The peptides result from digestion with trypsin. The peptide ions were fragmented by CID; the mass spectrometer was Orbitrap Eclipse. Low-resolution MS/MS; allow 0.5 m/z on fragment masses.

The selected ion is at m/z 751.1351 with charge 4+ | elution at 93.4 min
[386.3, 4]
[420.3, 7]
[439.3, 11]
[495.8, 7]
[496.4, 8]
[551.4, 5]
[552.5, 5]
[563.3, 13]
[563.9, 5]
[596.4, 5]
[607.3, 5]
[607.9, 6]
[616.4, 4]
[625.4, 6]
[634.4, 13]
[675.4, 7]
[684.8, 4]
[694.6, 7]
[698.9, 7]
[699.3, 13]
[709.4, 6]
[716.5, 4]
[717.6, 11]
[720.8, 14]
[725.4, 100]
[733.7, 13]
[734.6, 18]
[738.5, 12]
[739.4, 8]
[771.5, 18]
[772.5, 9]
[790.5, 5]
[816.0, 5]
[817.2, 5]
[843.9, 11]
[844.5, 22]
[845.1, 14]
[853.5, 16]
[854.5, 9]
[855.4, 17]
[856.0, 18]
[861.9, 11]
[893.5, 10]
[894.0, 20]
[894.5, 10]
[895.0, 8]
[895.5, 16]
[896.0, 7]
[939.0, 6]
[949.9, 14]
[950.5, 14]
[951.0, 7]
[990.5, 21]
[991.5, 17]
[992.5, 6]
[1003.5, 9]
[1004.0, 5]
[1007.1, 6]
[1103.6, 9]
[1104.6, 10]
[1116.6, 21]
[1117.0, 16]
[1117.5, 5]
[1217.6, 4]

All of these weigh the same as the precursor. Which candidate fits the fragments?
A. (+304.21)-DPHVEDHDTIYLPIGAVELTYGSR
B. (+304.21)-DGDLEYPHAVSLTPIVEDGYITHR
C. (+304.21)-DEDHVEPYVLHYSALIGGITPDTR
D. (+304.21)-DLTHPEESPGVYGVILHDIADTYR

(D)
Count the b and y ions that match: 7 for A, 6 for B, 6 for C and 24 for D.

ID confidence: 99%
Marked peaks: 386.3 [b(4)(2+)] | 420.3 [b(1)] | 439.3 [y(3)] | 495.8 [y(8)(2+)] | 563.9 [b(7)(2+)] | 616.4 [b(3)-H2O] | 625.4 [y(5)] | 634.4 [b(3)] | 738.5 [y(6)] | 771.5 [b(4)] | 772.5 [b(4)+i] | 843.9 [b(13)(2+)] | 853.5 [y(7)] | 854.5 [y(7)+i] | 893.5 [b(14)(2+)] | 950.5 [b(15)(2+)] | 990.5 [y(8)] | 991.5 [y(8)+i] | 1103.6 [y(9)]